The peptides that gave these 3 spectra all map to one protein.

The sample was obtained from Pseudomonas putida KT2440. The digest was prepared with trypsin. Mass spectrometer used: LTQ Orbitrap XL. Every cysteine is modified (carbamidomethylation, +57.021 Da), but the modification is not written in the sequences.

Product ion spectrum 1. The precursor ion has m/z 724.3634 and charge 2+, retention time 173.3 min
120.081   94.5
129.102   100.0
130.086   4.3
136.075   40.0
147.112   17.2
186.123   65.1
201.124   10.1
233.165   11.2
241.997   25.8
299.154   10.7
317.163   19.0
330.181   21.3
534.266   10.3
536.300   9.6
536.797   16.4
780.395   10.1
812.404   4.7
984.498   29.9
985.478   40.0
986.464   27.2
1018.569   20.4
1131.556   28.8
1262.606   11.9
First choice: GKMFGFFVGQAMK, 99%
Annotated peaks: 120.081 imm(F), 129.102 y1-18, 130.086 y1-17, 147.112 y1, 186.123 b2, 299.154 b3-18, 317.163 b3, 534.266 y5, 780.395 y7, 984.498 y9, 1131.556 y10, 1262.606 y11

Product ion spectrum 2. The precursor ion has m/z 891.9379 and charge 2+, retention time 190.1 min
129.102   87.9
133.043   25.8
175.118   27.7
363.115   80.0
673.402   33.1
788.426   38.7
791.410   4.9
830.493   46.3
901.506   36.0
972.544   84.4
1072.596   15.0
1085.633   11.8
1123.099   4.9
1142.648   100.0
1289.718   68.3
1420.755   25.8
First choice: MACMFGLAIDAEIGKR, 99%
Annotated peaks: 133.043 imm(C(cam)), 175.118 y1, 363.115 b3, 673.402 y6, 788.426 y7, 901.506 y8, 972.544 y9, 1085.633 y10, 1142.648 y11, 1289.718 y12, 1420.755 y13

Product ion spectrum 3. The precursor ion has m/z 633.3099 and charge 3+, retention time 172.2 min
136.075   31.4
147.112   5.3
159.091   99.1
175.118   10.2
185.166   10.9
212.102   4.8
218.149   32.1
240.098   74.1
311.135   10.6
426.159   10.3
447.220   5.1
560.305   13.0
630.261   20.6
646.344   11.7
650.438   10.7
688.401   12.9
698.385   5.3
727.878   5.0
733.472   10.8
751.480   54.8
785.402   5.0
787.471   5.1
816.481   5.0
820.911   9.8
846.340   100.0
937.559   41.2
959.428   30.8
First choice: EQADYFEEVVKIGGDAK, 99%
Annotated peaks: 136.075 imm(Y), 147.112 y1, 218.149 y2, 240.098 b2-18, 311.135 b3-18, 426.159 b4-18, 447.220 y5, 560.305 y6, 646.344 y12^2, 688.401 y7, 727.878 y13^2, 785.402 y14^2, 787.471 y8, 820.911 y15^2

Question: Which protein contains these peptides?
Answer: Aspartyl/glutamyl-tRNA(Asn/Gln) amidotransferase subunit B (gatB, Q88PC0).

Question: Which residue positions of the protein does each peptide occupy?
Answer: MACMFGLAIDAEIGKR (58-73), EQADYFEEVVKIGGDAK (325-341), GKMFGFFVGQAMK (448-460).

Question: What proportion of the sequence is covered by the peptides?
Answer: They account for 46 of the protein's 481 residues (10%).